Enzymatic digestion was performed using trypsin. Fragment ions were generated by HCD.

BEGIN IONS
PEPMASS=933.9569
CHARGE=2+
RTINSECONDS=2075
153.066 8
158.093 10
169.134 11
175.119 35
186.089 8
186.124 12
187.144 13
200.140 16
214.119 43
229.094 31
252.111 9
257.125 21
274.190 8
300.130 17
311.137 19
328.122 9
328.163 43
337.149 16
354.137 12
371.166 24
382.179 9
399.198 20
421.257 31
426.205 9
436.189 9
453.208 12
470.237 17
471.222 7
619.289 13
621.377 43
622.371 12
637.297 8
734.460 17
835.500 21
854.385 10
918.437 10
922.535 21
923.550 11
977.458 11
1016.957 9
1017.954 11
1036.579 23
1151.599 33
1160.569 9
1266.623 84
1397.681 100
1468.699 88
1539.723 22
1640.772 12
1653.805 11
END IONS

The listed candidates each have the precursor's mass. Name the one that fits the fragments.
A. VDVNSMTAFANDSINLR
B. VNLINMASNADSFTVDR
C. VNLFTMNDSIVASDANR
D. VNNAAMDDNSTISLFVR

It is D, VNNAAMDDNSTISLFVR. b and y ion matches: 1 for A, 3 for B, 3 for C and 18 for D.

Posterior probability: 0.99
Ions assigned:
| m/z | ion |
|---|---|
| 158.093 | y1-NH3 |
| 175.119 | y1 |
| 186.089 | internal NA |
| 186.124 | a2 |
| 214.119 | b2 |
| 229.094 | internal NN |
| 257.125 | internal NAA |
| 274.190 | y2 |
| 300.130 | internal NNA |
| 311.137 | b3-NH3 |
| 328.163 | b3 |
| 371.166 | internal NNAA |
| 382.179 | b4-NH3 |
| 399.198 | b4 |
| 421.257 | y3 |
| 453.208 | b5-NH3 |
| 470.237 | b5 |
| 621.377 | y5 |
| 734.460 | y6 |
| 835.500 | y7 |
| 922.535 | y8 |
| 1036.579 | y9 |
| 1151.599 | y10 |
| 1266.623 | y11 |
| 1397.681 | y12 |
| 1468.699 | y13 |
| 1539.723 | y14 |
| 1653.805 | y15 |